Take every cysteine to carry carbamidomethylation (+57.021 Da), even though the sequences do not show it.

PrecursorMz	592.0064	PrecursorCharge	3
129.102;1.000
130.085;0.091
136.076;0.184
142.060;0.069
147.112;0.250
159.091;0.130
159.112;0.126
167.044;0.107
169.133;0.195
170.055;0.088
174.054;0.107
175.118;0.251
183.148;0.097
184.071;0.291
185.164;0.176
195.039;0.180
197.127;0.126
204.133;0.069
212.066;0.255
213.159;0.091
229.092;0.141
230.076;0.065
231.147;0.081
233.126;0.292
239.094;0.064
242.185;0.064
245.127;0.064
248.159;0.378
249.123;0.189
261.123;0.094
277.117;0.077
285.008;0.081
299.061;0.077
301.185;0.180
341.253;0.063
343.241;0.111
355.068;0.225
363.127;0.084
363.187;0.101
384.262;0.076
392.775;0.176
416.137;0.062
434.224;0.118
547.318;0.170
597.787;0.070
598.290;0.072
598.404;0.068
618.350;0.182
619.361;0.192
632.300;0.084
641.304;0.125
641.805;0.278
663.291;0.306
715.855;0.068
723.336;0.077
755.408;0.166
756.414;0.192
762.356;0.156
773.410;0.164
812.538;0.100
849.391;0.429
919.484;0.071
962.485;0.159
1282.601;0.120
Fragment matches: 147.112 (y1 +K), 248.159 (y2 +T), 363.187 (y3 +D), 434.224 (y4 +A), 663.291 (y6 +ND), 762.356 (y7 +V), 849.391 (y8 +S), 962.485 (y9 +I), 341.253 (b3 +KVL), 812.538 (b7), 129.102 (y1-H2O), 130.085 (y1-NH3), 598.404 (b5-H2O), 755.408 (b14-NH3^2), 416.137 (internal NDAD)
Best hit: KVLKFPVISVNDADTK [very high, 99%]
Formula: C81H136N20O24
Error: -3.5 ppm
Intensity explained: 34%
From protein: Adenosylhomocysteinase (ahcY, A0A0K2G8F8)
Measured neutral mass: 1772.997 Da
Stretches of unproven order: K1-L3, K4-V7, N11-D12

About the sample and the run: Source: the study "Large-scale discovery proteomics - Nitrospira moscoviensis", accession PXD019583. The sample material stems from Nitrospira moscoviensis. Sample conditions: run type: fraction series; strain: M-1; genome: NZ_CP011801.1; material: cells; medium: NOB mineral salts medium with nitrite; setting: membrane bioreactor, steady state; extract: soluble protein fraction, high pH reversed-phase fractionated; fraction: high pH fraction 6. Proteins were subjected to digestion with trypsin. The data come from Q Exactive.